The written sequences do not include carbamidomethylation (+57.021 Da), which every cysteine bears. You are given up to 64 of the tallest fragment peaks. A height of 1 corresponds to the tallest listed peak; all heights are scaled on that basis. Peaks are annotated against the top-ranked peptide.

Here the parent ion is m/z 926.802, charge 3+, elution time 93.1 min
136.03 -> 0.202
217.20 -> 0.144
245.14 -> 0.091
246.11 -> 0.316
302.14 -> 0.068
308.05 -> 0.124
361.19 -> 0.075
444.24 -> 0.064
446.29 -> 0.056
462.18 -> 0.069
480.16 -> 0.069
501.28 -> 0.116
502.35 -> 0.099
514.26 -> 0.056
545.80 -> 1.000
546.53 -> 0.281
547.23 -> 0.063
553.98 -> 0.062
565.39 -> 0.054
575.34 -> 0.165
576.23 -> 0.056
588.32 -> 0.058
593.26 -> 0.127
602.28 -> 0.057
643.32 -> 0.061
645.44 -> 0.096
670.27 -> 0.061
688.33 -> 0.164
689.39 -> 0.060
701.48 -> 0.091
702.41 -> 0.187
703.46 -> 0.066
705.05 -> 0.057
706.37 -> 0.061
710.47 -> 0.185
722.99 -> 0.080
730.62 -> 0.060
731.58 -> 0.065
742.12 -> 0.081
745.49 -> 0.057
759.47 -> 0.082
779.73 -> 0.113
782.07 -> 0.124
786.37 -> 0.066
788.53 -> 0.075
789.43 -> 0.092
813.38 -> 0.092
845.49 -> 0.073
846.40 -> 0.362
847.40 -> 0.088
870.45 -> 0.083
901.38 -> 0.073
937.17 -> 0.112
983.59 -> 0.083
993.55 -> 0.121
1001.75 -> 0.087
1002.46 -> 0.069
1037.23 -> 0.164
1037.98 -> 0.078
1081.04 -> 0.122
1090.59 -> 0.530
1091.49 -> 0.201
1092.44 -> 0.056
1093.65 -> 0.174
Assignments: y2 +AR 246.11, y4²⁺ +QD 245.14, y6 +VG 645.44, y7 +G 702.41, y8 +S 789.43, y9 +G 846.40, y10 +F 993.55, y11 +P 1090.59, y11²⁺ 545.80, y18²⁺ 901.38, y19²⁺ +A 937.17, y20²⁺ +E 1001.75, y21²⁺ +A 1037.23, y22²⁺ +L 1093.65, b3 +SGY 308.05, b5 +AT 480.16, b6 +L 593.26, b7 +L 706.37, b14²⁺ 710.47, b16²⁺ +VG 788.53, b5-H2O 462.18, b6-H2O 575.34, b7-H2O 688.33, b8-H2O 759.47, b14-H2O²⁺ 701.48, immonium Y 136.03, b6-H2O isotope 576.23, b7-H2O isotope 689.39, y7 isotope 703.46, y9 isotope 847.40, y11 isotope 1091.49
Likeliest peptide: SGYATLLAEADRNGVGIPFGSGVGQDAR (confidence 99%)
PTMs: none
Calculated mass: 2777.3733 Da
Backbone bonds with an ion: 17 of 27
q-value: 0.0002
Protein match: M13 family metallopeptidase (N4G62_01310, A0ABU5LL59)
Position in protein: 139-166

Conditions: The study covers Rhizobium sp. Leaf68 and Sphingomonas sp. Leaf257. Cell pellets lysed in urea with sonication, reduced, alkylated, trypsin digested, C18 desalted; analysed by nanoUPLC on Orbitrap Fusion Tribrid, 3% ACN/0.1% FA resolubilization. Digested with trypsin. MS2 spectra: HCD, acquired on Orbitrap Fusion. Fragment tolerance: 0.5 m/z.